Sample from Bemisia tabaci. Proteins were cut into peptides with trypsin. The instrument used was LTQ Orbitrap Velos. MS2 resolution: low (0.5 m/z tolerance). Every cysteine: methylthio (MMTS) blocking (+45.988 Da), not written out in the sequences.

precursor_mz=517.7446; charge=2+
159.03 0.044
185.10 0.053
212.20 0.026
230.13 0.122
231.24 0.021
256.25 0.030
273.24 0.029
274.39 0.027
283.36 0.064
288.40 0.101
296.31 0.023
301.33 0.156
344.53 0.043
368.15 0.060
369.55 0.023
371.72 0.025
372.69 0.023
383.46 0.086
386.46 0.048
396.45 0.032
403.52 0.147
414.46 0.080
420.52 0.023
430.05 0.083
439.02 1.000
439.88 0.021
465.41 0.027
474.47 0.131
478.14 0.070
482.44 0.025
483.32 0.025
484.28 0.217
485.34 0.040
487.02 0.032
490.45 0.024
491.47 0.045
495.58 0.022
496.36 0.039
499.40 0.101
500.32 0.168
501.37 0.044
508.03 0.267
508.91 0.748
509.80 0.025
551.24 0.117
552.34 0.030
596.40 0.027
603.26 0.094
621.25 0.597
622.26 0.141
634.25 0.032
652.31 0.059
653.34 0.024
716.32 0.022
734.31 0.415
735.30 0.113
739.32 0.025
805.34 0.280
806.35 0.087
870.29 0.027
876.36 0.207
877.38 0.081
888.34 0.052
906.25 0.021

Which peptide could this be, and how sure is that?
SAAAIHTSCK
Match confidence: 90%

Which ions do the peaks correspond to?
b2 (159.03); b3-H2O (212.20); b3 (230.13); a4 (273.24); y2 (296.31); b4 (301.33); y7^2+ (403.52); b5 (414.46); y8^2+ (439.02); y9^2+ (474.47); y4 (484.28); y4 iso1 (485.34); parent-H2O^2+ (508.91); b6 (551.24); b6 iso1 (552.34); y5-H2O (603.26); y5 (621.25); y5 iso1 (622.26); b7-H2O (634.25); b7 (652.31); b7 iso1 (653.34); y6-H2O (716.32); y6 (734.31); y6 iso1 (735.30); b8 (739.32); y7 (805.34); y7 iso1 (806.35); b9-H2O (870.29); y8 (876.36); y8 iso1 (877.38); b9 (888.34)